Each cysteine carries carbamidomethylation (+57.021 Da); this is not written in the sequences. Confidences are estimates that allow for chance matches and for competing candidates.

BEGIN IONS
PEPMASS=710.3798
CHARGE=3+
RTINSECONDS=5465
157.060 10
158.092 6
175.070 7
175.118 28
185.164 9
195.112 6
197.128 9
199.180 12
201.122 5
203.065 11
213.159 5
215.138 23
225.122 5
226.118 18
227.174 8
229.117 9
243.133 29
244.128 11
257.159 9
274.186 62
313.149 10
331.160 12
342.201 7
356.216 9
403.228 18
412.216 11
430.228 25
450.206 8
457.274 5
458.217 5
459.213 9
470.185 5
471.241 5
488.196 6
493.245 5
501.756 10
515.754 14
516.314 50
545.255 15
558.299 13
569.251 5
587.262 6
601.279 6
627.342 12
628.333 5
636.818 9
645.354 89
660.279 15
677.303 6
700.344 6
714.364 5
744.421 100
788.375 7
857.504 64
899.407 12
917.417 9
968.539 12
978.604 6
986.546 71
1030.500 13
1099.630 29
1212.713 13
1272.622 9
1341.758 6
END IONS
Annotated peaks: 175.118 = y1, 274.186 = y2, 403.228 = y3, 516.314 = y4, 645.354 = y5, 744.421 = y6, 857.504 = y7, 986.546 = y8, 1099.630 = y9, 1212.713 = y10, 1341.758 = y11, 203.065 = b2, 331.160 = b3, 430.228 = b4, 545.255 = b5, 660.279 = b6, 788.375 = b7, 917.417 = b8, 459.213 = b8^2+, 1030.500 = b9, 515.754 = b9^2+, 1272.622 = b11, 636.818 = b11^2+, 158.092 = y1-17, 257.159 = y2-17, 627.342 = y5-18, 628.333 = y5-17, 968.539 = y8-18, 313.149 = b3-18, 412.216 = b4-18, 899.407 = b8-18, 450.206 = b8-18^2+, 175.070 = a2, 185.164 = internal LV-28, 199.180 = internal LL-28, 201.122 = internal VE-28, 213.159 = internal LV, 215.138 = internal EL-28, 225.122 = internal EL-18, 227.174 = internal LL, 229.117 = internal VE, 243.133 = internal EL, 244.128 = internal DK, 342.201 = internal ELV, 356.216 = internal ELL, 471.241 = internal ELVE, 488.196 = internal DDKE
Likeliest peptide: SDKVDDKELLELVELEVR [99%]
PTMs: none | Calculated monoisotopic mass: 2128.1263 Da | Explained intensity: 88% | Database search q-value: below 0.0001 | Protein match: Elongation factor Tu (tufB, A0A0K2G9S8) | Measured neutral mass: 2128.118 Da | Residues the ladder does not order: S1-D2

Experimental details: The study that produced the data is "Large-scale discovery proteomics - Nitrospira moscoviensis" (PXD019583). Source species: Nitrospira moscoviensis. Sample conditions: run type: fraction series; strain: M-1; genome: NZ_CP011801.1; material: cells; medium: NOB mineral salts medium with nitrite; setting: membrane bioreactor, steady state; extract: soluble protein fraction, high pH reversed-phase fractionated; fraction: high pH fraction 8. Digestion enzyme: trypsin. Acquisition was done on Q Exactive.